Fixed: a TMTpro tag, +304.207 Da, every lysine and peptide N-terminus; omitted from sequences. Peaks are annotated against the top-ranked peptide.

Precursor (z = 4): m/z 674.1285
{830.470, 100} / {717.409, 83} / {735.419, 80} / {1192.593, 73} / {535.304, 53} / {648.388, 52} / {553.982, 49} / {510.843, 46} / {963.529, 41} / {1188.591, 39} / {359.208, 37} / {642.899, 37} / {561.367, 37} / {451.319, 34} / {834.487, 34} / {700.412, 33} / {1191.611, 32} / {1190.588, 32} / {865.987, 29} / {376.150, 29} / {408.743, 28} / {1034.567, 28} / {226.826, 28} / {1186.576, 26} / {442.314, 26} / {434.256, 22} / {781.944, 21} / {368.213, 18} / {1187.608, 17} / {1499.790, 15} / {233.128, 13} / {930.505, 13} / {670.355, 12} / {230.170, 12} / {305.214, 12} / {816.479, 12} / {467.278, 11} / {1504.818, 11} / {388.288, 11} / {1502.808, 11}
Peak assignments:
- 305.214: cleaved tag
- 376.150: internal PYD
- 434.256: b1+
- 442.314: y2++
- 451.319: y1+
- 467.278: y6+++
- 510.843: y3++
- 535.304: b2+
- 553.982: y8+++
- 561.367: y4++
- 642.899: y5++
- 648.388: b3+
- 700.412: y6++
- 717.409: b4-H2O+
- 735.419: b4+
- 781.944: y7++
- 816.479: b5-H2O+
- 830.470: y8++
- 834.487: b5+
- 865.987: y9++
- 930.505: y10++
- 963.529: b6+
- 1034.567: b7+
Peptide candidates:
#1 ETISVEAPYDYTHKK (high)
PTMs: only the fixed ones | Calculated mass: 2692.4894 Da | Intensity explained: 68% | Backbone bonds with an ion: 14 of 14 | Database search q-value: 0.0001 | Organism: Bdellovibrio bacteriovorus | Order not shown by the fragments: none

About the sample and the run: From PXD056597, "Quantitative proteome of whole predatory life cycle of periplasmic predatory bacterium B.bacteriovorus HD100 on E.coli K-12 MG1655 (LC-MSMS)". The sample was sourced from Bdellovibrio bacteriovorus HD100. The sample: strain: HD100 and K-12 MG1655; material: cell pellet; genotype: wild type; medium: Ca/HEPES buffer. Protease for the digest: trypsin. MS/MS acquired on Orbitrap Fusion Lumos.